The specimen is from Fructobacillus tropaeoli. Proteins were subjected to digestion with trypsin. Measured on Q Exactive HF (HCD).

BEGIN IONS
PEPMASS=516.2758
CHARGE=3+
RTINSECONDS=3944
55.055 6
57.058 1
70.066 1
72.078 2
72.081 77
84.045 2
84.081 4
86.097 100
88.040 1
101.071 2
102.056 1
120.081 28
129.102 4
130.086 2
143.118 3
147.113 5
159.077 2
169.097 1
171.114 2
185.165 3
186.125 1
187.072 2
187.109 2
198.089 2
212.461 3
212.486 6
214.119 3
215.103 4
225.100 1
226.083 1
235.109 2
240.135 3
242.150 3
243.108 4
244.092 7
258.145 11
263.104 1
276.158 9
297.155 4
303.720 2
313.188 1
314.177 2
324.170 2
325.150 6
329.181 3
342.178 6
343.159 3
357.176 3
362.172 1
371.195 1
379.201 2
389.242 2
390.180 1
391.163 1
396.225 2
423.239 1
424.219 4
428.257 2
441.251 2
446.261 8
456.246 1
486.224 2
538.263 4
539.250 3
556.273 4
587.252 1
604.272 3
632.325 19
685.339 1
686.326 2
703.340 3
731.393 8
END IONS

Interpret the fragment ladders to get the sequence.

The precursor at m/z 516.2758, charge 3+, has a neutral mass of 1545.806 Da.

y ladder (C-terminus first), start = water + proton (19.018):
y1 147.113: +128.095 = K
y2 276.158: +129.045 = E
y3 389.242: +113.084 = L/I
y4 446.261: +57.019 = G
y ion 632.325: +186.064 = possibly W, or A + D, or E + G (order not shown)
y ion 731.393: +99.068 = V
From the last y ion up to MH+: 815.42 = a gap (residues unknown)

b-ion ladder, read starting at the N-terminus, from a single proton (1.007):
b2 243.108: +242.101 = possibly N + Q (order not shown)
b3 342.178: +99.070 = V
b4 441.251: +99.073 = V
b5 556.273: +115.022 = D
b6 703.340: +147.067 = F

Given the precursor mass, the b ion at 703.340 and the y ion at 731.393 break bonds that are 113.09 apart: L/I

Result: <gap 242.101>VVDFLV<gap 186.064>GLEK, incomplete where a mass is shown. Leu and Ile weigh the same, so both are written L.

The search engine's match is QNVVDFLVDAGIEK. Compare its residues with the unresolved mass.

242.101: QN, 242.102 by calculation
186.064: DA, 186.064 by calculation
The whole peptide comes to 1545.804 Da, against 1545.806 measured.

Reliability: 99%
Peak labels: imm L/I = 86.097 | imm V = 72.081 | imm F = 120.081 | y6 = 632.325 | y2-H2O = 258.145 | y2 = 276.158 | y7 = 731.393 | y4 = 446.261 | internal DAG = 244.092 | b3 = 342.178 | b3-NH3 = 325.150 | y1 = 147.113 | b5 = 556.273 | y1-H2O = 129.102 | internal VD = 215.103 | b2 = 243.108 | b5-H2O = 538.263 | imm K-NH3 = 84.081 | b4-NH3 = 424.219 | b6 = 703.340 | b5-NH3 = 539.250 | internal GI-CO = 143.118 | internal NV = 214.119 | internal VDAG = 343.159 | internal DAGI = 357.176 | internal AGI = 242.150 | y1-NH3 = 130.086 | y3 = 389.242 | imm E-H2O = 84.045 | a1 = 101.071 | b4 = 441.251 | internal GI = 171.114 | b3-H2O = 324.170 | internal DA = 187.072 | internal VD-CO = 187.109 | internal DA-CO = 159.077 | y4-H2O = 428.257 | internal DF-CO = 235.109 | internal DF = 263.104 | b2-NH3 = 226.083 | internal NV-CO = 186.125 | b6-H2O = 685.339 | imm D = 88.040 | internal NVV = 313.188 | internal AGIE = 371.195 | b2-H2O = 225.100 | internal VDF = 362.172 | b4-H2O = 423.239 | imm E = 102.056